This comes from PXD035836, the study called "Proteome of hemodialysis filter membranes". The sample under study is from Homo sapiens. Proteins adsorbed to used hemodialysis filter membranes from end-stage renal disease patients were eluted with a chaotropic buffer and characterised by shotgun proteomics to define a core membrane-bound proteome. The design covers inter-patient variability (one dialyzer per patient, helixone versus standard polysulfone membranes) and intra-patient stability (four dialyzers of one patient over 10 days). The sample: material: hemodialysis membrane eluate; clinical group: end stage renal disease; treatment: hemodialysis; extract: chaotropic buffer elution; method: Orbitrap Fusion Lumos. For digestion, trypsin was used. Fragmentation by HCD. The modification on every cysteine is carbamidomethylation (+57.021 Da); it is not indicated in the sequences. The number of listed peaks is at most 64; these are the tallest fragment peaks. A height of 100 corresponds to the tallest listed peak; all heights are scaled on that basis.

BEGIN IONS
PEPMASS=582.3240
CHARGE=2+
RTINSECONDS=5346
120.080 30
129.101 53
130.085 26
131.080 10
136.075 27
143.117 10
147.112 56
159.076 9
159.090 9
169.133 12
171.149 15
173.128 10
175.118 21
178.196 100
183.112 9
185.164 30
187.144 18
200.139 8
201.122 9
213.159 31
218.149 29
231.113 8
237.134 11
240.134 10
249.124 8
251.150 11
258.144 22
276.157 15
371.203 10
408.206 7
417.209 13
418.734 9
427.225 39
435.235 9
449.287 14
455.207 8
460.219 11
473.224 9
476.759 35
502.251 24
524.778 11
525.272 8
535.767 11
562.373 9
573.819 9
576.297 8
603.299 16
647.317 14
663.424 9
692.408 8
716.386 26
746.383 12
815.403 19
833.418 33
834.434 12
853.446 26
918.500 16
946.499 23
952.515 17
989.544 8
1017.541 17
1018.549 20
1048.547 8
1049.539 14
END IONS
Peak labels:
- 147.112: y1 +K
- 218.149: y2 +A
- 371.203: b3 +RVD
- 647.317: b5 +FE
- 746.383: b6 +V
- 833.418: b7 +S
- 417.209: b7^2+
- 946.499: b8 +L
- 1017.541: b9 +A
- 129.101: y1-H2O
- 130.085: y1-NH3
- 200.139: y2-H2O
- 201.122: y2-NH3
- 989.544: y9-H2O
- 815.403: b7-H2O
- 408.206: b7-H2O^2+
- 918.500: a8
- 573.819: parent-NH3^2+
- 120.080: imm F
- 1018.549: b9 isotope
Ranked matches:
  RVDFEVSLAK - firm
Molecular formula: C52H86N14O16; Monoisotopic mass: 1162.6346 Da; Precursor error: -1.0 ppm; Intensity explained: 36%; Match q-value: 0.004; Protein match: Polyunsaturated fatty acid lipoxygenase ALOX15 (ALOX15, P16050); Residues whose order the peaks leave open: R1-D3, F4-E5